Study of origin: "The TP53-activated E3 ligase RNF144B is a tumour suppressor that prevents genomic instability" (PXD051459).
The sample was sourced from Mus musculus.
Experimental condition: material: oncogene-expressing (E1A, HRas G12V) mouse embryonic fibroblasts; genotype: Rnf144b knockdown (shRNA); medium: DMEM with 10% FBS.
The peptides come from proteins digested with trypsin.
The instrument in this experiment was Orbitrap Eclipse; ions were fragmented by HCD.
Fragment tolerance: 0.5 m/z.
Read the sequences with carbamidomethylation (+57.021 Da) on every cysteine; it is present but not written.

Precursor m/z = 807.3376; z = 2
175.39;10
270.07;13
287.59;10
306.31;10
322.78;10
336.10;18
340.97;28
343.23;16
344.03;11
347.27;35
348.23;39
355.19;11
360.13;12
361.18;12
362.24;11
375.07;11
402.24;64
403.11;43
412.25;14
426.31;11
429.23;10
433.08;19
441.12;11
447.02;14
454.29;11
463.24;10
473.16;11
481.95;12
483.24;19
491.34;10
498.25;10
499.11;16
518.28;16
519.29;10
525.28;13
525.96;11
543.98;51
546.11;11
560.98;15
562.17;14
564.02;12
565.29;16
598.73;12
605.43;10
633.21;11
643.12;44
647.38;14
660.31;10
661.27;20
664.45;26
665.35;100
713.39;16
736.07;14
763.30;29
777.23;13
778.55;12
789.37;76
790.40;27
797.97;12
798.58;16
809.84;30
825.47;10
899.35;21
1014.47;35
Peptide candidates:
* GPDQTTDDADDAAGHK, highly likely
Formula: C63H96N20O30
Calculated mass: 1612.6601 Da
Error: +0.3 ppm
Cleavages seen: 8 of 15
Protein: Regulatory-associated protein of mTOR (Rptor, Q8K4Q0)
Residues: 933-948
Species: Mus musculus
Neutral mass: 1612.661 Da
Residues the ladder does not order: G1-D3, Q4-T5, D8-A9, G14-K16
Assignments: 340.97 is y3, 412.25 is y4, 483.24 is y5, 713.39 is y7, 899.35 is y9, 1014.47 is y10, 270.07 is b3, 499.11 is b5, 798.58 is precursor-H2O++